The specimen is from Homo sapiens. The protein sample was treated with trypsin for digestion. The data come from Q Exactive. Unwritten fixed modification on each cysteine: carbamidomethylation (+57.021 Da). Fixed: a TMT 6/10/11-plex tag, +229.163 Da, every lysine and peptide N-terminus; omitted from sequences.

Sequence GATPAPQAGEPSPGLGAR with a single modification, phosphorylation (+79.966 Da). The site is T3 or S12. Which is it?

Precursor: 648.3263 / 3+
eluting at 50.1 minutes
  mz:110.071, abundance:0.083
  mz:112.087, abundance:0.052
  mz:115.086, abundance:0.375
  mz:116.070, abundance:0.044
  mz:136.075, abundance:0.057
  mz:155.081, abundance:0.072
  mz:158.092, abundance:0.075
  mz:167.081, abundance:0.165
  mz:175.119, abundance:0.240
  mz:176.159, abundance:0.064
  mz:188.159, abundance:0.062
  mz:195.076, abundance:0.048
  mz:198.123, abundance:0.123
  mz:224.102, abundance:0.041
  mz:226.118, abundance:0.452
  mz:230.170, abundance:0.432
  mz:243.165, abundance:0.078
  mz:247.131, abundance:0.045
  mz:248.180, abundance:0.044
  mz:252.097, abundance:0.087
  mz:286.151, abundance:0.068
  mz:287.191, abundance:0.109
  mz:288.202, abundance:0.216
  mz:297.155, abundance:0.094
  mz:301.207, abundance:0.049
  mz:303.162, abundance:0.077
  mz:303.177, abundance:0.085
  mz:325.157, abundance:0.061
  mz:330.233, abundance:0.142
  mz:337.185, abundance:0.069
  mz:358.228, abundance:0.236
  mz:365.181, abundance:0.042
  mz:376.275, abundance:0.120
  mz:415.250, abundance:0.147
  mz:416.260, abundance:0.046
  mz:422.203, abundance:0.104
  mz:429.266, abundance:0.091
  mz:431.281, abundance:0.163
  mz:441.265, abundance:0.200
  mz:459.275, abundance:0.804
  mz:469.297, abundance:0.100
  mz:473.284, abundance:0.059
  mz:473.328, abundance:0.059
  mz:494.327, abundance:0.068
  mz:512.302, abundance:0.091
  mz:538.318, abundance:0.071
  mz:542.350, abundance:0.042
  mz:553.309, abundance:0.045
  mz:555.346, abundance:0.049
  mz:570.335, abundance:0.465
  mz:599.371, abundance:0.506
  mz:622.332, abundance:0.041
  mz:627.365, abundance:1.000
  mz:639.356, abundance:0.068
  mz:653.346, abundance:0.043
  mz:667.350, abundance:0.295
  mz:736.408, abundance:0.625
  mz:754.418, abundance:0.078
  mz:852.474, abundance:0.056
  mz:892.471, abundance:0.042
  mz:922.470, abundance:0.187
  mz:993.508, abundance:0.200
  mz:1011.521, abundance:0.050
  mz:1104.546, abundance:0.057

The site of modification is S12; the peptide is GATPAPQAGEPS[Phospho]PGLGAR. b3 at 459.275, b5 at 627.365 and b7 at 852.474 can be matched with the modification on S12, but not with it on T3.

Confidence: almost certain, 99%
Fragment assignments: 175.119 y1, 303.177 y3, 416.260 y4, 473.284 y5, 570.335 y6, 287.191 b1, 358.228 b2, 459.275 b3, 627.365 b5, 852.474 b7, 158.092 y1-NH3, 286.151 y3-NH3, 553.309 y6-NH3, 639.356 y7-H3PO4, 736.408 y8-H3PO4, 922.470 y10-H3PO4, 993.508 y11-H3PO4, 441.265 b3-H2O, 538.318 b4-H2O, 330.233 a2, 431.281 a3, 599.371 a5, 155.081 internal PG, 198.123 internal PQ-CO, 226.118 internal PQ, 297.155 internal APQ, 112.087 R-NH3 immonium, 230.170 cleaved tag